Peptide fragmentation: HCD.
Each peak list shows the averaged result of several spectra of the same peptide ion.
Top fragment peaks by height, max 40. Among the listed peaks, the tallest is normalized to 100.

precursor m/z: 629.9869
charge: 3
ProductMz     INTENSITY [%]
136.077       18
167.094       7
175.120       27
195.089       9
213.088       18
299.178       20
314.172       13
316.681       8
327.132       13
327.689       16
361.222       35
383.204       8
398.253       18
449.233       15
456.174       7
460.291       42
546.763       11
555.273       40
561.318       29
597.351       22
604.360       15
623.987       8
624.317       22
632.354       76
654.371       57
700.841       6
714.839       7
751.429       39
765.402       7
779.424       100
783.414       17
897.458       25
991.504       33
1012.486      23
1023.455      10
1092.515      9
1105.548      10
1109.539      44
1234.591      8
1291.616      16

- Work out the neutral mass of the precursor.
  Taking the proton mass 1.00728 off the m/z and then multiplying by 3 gives 1886.939 Da.

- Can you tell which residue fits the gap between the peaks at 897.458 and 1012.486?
  It works out to 115.028, which fits aspartate (D) (residue mass 115.027).

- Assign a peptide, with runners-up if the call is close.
  RIQYAFPDNEGHVSVR
Confidence: 0.99

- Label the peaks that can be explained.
  Y immonium	136.077
internal GH-CO	167.094
y(1)	175.120
internal GH	195.089
internal PD	213.088
y(5) 2+	299.178
b(5) 2+	316.681
internal PDN	327.132
y(6) 2+	327.689
y(3)	361.222
y(7)-H2O 2+	383.204
b(3)	398.253
y(8) 2+	449.233
internal PDNE	456.174
y(4)	460.291
y(10)-NH3 2+	546.763
y(10) 2+	555.273
b(4)	561.318
y(5)	597.351
a(5)	604.360
precursor-H2O 3+	623.987
precursor-NH3 3+	624.317
b(5)	632.354
y(6)	654.371
b(12) 2+	714.839
a(6)	751.429
y(7)-H2O	765.402
b(6)	779.424
y(7)	783.414
y(8)	897.458
b(8)	991.504
y(9)	1012.486
y(10)-NH3	1092.515
b(9)	1105.548
y(10)	1109.539
b(10)	1234.591
b(11)	1291.616

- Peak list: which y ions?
  y1, y3, y4, y5, y6, y7, y8, y9 and y10.

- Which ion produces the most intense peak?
  m/z 779.424 is assigned as b(6), that is, the first 6 residues (RIQYAF), charge 1+.

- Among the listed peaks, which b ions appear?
  b3, b4, b5, b6, b8, b9, b10, b11 and b12.

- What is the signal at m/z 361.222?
  The annotation at m/z 361.222 is y(3), which stands for the last 3 residues (SVR), charge 1+.